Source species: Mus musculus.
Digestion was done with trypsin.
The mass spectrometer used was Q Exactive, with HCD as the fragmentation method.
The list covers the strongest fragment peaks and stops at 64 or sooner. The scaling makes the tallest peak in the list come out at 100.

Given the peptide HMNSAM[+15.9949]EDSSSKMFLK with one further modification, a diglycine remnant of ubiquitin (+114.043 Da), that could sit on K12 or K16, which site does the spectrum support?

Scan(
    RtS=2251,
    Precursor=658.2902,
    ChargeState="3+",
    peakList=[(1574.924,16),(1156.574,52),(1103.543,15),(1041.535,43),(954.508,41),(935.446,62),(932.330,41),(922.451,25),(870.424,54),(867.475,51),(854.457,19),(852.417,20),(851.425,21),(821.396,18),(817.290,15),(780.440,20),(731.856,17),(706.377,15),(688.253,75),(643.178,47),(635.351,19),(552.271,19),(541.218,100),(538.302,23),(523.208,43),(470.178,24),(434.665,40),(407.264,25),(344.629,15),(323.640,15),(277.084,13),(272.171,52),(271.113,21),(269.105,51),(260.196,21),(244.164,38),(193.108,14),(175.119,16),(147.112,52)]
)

The observation of y1 at 147.112, y3 at 407.264 and y4 at 538.302 is consistent with K12 and inconsistent with K16. K12 is the modified position, so the peptide reads HMNSAM[+15.9949]EDSSSK[+114.0429]MFLK.

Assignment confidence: 99%
Peak annotations:
147.112,y1
260.196,y2
269.105,b2
271.113,b5++
277.084,int M[+15.9949]E
344.629,b6++
407.264,y3
470.178,b4
523.208,b5-H2O
538.302,y4
541.218,b5
688.253,b6
780.440,y5
817.290,b7
867.475,y6
932.330,b8
954.508,y7
1041.535,y8
1156.574,y9